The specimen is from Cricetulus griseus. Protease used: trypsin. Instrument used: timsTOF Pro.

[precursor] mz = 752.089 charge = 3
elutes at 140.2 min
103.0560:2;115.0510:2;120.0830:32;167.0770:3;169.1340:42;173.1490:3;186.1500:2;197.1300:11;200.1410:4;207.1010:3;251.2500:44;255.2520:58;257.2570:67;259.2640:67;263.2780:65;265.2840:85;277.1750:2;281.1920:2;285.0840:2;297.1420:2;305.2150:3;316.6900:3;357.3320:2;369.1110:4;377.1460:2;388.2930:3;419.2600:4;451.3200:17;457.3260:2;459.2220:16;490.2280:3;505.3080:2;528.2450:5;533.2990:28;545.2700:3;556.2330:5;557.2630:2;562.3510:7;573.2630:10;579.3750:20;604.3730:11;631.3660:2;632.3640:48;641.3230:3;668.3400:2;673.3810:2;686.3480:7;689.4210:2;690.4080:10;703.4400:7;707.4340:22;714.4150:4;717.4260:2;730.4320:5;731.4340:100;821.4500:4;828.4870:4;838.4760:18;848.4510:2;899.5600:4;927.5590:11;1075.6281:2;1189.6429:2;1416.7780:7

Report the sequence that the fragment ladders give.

Neutral precursor mass: 2253.245 Da, from m/z 752.089 at charge 3+.

The y series goes from the C-terminus, and its starting value is water plus a proton (19.018):
y1 451.3200: +432.3022 = K(+304.21)
y2 579.3750: +128.0550 = Q
y3 707.4340: +128.0590 = Q
y4 838.4760: +131.0420 = M
What remains between the final y ion and the whole peptide (MH+)? 1415.78 = a gap, not read here

The b ions, taken from the N-terminus, build up from a proton (1.007):
b1 419.2600: +418.2527 = N with the terminal +304.21
b2 533.2990: +114.0390 = N
b3 632.3640: +99.0650 = V
b4 731.4340: +99.0700 = V
b5 828.4870: +97.0530 = P
b6 927.5590: +99.0720 = V
b8 1189.6429: +262.0839 = a gap (could be D + F, or M + M, in either order)
b10 1416.7780: +227.1351 = a gap (could be A + R, or L/I + N, or Q + V, in either order)

Partial sequence: (+304.21)-NNVVPV<262.0839><227.1351>MQQK(+304.21).

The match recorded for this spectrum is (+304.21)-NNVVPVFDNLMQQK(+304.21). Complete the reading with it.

262.0839 Da is FD, whose residues add up to 262.095.
227.1351 Da is NL, whose residues add up to 227.127.
Calculated mass 2253.244 Da; observed 2253.245 Da.

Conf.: 0.99
What each peak is:
mz,ion
451.3200,y1+
579.3750,y2+
707.4340,y3+
838.4760,y4+
419.2600,b1+
533.2990,b2+
632.3640,b3+
731.4340,b4+
828.4870,b5+
927.5590,b6+
1189.6429,b8+
1416.7780,b10+
562.3510,y2-NH3+
689.4210,y3-H2O+
690.4080,y3-NH3+
821.4500,y4-NH3+
714.4150,b4-NH3+
505.3080,a2+
604.3730,a3+
703.4400,a4+
899.5600,a6+
377.1460,int. FDN
459.2220,int. PVFD
490.2280,int. FDNL
573.2630,int. PVFDN
686.3480,int. PVFDNL
120.0830,F immonium
305.2150,intact tag